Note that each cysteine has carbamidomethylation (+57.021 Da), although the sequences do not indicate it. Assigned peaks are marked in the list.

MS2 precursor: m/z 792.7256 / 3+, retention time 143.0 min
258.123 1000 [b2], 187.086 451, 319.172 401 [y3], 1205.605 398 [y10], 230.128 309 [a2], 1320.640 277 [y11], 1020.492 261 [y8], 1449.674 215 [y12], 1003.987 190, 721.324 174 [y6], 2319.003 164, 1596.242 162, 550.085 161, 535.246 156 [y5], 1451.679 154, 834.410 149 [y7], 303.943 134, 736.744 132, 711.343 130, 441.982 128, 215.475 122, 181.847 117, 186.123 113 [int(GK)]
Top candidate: AWIGLSDAIEDGKWLWTDGSR
Conf.: fairly confident
PTMs: none
Backbone bonds with an ion: 9 of 20
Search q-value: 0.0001
Precursor neutral mass: 2375.155 Da

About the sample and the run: The biological source of the sample is Sparus aurata. The sample: material: skin mucus; treatment: hypoxia. Proteins were cut into peptides with trypsin. Spectrometer: Q Exactive.